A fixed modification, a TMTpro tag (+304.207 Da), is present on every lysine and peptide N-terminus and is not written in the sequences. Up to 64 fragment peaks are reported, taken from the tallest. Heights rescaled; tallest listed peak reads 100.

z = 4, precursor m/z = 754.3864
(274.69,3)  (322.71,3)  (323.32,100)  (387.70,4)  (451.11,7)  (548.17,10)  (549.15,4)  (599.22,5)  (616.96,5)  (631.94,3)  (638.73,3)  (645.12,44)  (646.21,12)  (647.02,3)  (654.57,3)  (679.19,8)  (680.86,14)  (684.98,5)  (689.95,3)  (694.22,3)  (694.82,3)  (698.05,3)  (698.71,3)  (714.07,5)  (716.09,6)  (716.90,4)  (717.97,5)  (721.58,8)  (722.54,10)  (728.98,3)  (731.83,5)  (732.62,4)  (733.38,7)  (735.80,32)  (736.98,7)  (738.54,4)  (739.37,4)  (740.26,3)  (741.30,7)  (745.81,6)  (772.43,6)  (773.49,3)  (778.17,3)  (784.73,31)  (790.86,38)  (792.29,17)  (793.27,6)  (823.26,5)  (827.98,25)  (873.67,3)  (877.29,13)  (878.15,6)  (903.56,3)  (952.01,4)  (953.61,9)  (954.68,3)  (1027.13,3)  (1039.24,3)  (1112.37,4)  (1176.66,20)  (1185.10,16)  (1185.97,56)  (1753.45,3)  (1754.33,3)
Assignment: SEM(ox)EELGM(ox)GGILAVNQGSTEPPK
Conf.: highly likely
Elemental formula: C115[13C]14H214N28[15N]4O45S2; Measured neutral mass: 3013.516 Da; Residues the ladder does not order: S1-L6, G7-G10, N15-G17, S18-T19
Fragment annotation: y1 at 451.11 | y2 at 548.17 | y2^2 at 274.69 | y3 at 645.12 | y3^2 at 323.32 | y4^2 at 387.70 | y10^2 at 680.86 | b6 at 1039.24 | b10^2 at 679.19 | b11^2 at 735.80 | b12^2 at 792.29 | b13^2 at 827.98 | b14^2 at 877.29 | b17^2 at 1027.13 | b20^2 at 1185.97 | b20-H2O^2 at 1176.66 | y2 13C at 549.15 | y3 13C at 646.21

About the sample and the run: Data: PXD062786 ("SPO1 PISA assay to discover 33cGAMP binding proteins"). The sample derives from Bacillus phage SPO1. Sample details: material: phage-infected cell lysate; extract: soluble protein after heat treatment (PISA); multiplexed conditions: buffer control, 3′3′-cGAMP 200 µM, 3′3′-cGG 200 µM; heat gradient 48–58 °C. For digestion, trypsin was used. Data were collected with CID fragmentation on Orbitrap Eclipse. Fragment masses are of low resolution, good to about 0.5 m/z.